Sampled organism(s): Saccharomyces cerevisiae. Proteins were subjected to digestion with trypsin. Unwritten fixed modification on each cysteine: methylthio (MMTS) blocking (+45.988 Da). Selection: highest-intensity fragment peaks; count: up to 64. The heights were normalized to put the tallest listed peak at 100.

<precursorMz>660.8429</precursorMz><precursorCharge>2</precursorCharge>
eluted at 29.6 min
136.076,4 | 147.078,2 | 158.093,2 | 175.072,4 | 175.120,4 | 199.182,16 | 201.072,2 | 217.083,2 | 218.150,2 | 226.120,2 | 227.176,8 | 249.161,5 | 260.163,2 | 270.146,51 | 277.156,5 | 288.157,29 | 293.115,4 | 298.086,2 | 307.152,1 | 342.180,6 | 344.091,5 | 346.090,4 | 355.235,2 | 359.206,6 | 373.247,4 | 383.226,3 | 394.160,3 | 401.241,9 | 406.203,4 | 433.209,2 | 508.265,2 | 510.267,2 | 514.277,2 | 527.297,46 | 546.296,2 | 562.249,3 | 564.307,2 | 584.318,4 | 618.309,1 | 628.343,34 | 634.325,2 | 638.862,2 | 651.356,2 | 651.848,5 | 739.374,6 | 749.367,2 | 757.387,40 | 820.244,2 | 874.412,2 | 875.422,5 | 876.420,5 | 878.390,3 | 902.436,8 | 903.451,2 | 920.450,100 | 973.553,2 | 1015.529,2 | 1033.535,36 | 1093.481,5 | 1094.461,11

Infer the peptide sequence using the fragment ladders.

For the precursor at m/z 660.8429 in charge state 2+, the neutral mass is 1319.671 Da.

With water plus a proton (19.018) as the starting point, the y ladder from the C-terminus reads:
y1 175.120: +156.102 = R
y3 359.206: +184.086 = a gap that may be P + S (this step gives no order)
y5 527.297: +168.091 = a gap that may be A + P (this step gives no order)
y6 628.343: +101.046 = T
y7 757.387: +129.044 = E
y8 920.450: +163.063 = Y
y9 1033.535: +113.085 = L/I
Final y -> MH+: 287.14 = a gap that may be M + R, or T + W (this step gives no order)

Start at 1.007 (a proton) and follow the b series from the N-terminus:
b2 175.072: +174.065 = tentatively S + S
b3 288.157: +113.085 = L/I
b4 401.241: +113.084 = L/I
b5 564.307: +163.066 = Y

Putting the steps together: <gap 174.065>LLYET<gap 168.091><gap 184.086>R. This is not a full sequence. Read L as L or I.

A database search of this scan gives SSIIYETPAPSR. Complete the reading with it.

174.065 Da is SS, whose residues add up to 174.064.
168.091 Da is PA, whose residues add up to 168.090.
184.086 Da is PS, whose residues add up to 184.085.
Total: 1319.672 Da calculated, 1319.671 Da from the precursor.

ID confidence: 0.99
Explained peaks:
| m/z | ion |
|---|---|
| 136.076 | immonium Y |
| 147.078 | a2 |
| 158.093 | y1-NH3 |
| 175.072 | b2 |
| 175.120 | y1 |
| 199.182 | internal II-CO |
| 227.176 | internal II |
| 249.161 | internal IY-CO |
| 260.163 | a3 |
| 270.146 | b3-H2O |
| 277.156 | internal IY |
| 288.157 | b3 |
| 293.115 | internal YE |
| 342.180 | y3-NH3 |
| 359.206 | y3 |
| 373.247 | a4 |
| 383.226 | b4-H2O |
| 394.160 | internal YET |
| 401.241 | b4 |
| 508.265 | y9-H2O(2+) |
| 510.267 | y5-NH3 |
| 527.297 | y5 |
| 546.296 | b5-H2O |
| 564.307 | b5 |
| 628.343 | y6 |
| 739.374 | y7-H2O |
| 757.387 | y7 |
| 902.436 | y8-H2O |
| 920.450 | y8 |
| 1015.529 | y9-H2O |
| 1033.535 | y9 |